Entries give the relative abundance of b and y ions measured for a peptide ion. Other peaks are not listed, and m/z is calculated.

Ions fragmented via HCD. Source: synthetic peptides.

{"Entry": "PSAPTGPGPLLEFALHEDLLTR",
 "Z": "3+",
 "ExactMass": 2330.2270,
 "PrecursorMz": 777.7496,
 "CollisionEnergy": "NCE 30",
 "peak_mz": [175.119, 185.092, 256.129, 442.235, 454.230, 498.777, 502.335, 607.830, 617.362, 672.351, 746.404, 833.962, 862.473, 875.462, 883.463, 910.999, 939.510, 990.033, 996.547, 1038.560, 1117.589, 1117.594, 1214.653, 1343.695, 1456.779],
 "I": [30, 41, 79, 30, 21, 13, 19, 19, 15, 17, 43, 19, 27, 23, 59, 53, 52, 27, 47, 100, 29, 29, 30, 20, 20],
 "ion": ["y1", "b2", "b3", "y7++", "b5", "y8++", "y4", "y10++", "y5", "y11++", "y6", "y14++", "y15++", "b10", "y7", "y16++", "y17++", "y18++", "y8", "y19++", "b12", "y21++", "y10", "y11", "y12"]}

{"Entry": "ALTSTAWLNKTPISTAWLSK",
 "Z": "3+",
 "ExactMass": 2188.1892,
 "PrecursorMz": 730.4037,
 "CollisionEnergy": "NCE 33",
 "peak_mz": [147.113, 185.128, 234.145, 286.176, 347.229, 501.785, 533.308, 545.293, 604.345, 705.393, 792.425, 793.433, 822.959, 858.478, 905.509, 909.001, 952.517, 1002.562, 1003.041, 1103.609, 1187.642, 1231.704, 1345.747],
 "I": [23, 47, 57, 13, 20, 18, 26, 4, 5, 14, 53, 15, 12, 4, 16, 10, 15, 100, 29, 27, 5, 5, 13],
 "ion": ["y1", "b2", "y2", "b3", "y3", "y9++", "y4", "b6", "y5", "y6", "y7", "b15++", "y14++", "y15++", "y8", "y16++", "y17++", "y9", "y18++", "y10", "b11", "y11", "y12"]}

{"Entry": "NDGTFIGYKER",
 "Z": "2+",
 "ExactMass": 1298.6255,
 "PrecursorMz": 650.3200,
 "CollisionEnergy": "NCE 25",
 "peak_mz": [175.119, 230.077, 287.099, 304.162, 388.146, 432.257, 456.751, 507.274, 535.215, 535.785, 593.299, 595.320, 648.299, 652.341, 765.425, 912.494, 1013.541, 1070.563, 1125.521],
 "I": [6, 24, 7, 6, 24, 6, 11, 6, 12, 100, 33, 11, 5, 81, 39, 49, 7, 20, 5],
 "ion": ["y1", "b2", "b3", "y2", "b4", "y3", "y7++", "y8++", "b5", "y9++", "y10++", "y4", "b6", "y5", "y6", "y7", "y8", "y9", "b10"]}

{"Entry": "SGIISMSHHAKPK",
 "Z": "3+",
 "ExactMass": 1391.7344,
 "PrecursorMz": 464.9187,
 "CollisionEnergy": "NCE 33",
 "peak_mz": [145.061, 147.113, 244.166, 258.145, 359.211, 372.261, 402.727, 443.298, 468.248, 511.764, 568.306, 580.357, 624.848, 653.358, 717.415, 804.448, 935.488, 1022.520],
 "I": [9, 17, 56, 26, 5, 7, 12, 8, 20, 100, 78, 14, 5, 7, 5, 10, 4, 9],
 "ion": ["b2", "y1", "y2", "b3", "y6++", "y3", "y7++", "y4", "y8++", "y9++", "y10++", "y5", "y11++", "y12++", "y6", "y7", "y8", "y9"]}

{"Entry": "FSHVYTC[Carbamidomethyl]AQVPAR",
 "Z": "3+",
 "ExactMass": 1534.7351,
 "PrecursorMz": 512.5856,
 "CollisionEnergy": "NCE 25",
 "peak_mz": [172.108, 175.119, 221.642, 246.156, 285.672, 321.190, 343.209, 368.177, 372.167, 401.205, 442.277, 448.192, 451.729, 471.235, 483.711, 547.740, 570.336, 597.274, 634.298, 641.373, 735.346, 801.404, 895.377, 966.414, 1094.472, 1193.541],
 "I": [13, 7, 2, 3, 3, 1, 100, 3, 4, 3, 54, 9, 1, 8, 19, 18, 48, 3, 10, 23, 11, 4, 15, 17, 24, 3],
 "ion": ["y3++", "y1", "y4++", "y2", "y5++", "y6++", "y3", "b6++", "b3", "y7++", "y4", "b7++", "y8++", "b4", "b8++", "b9++", "y5", "b10++", "b5", "y6", "b6", "y7", "b7", "b8", "b9", "b10"]}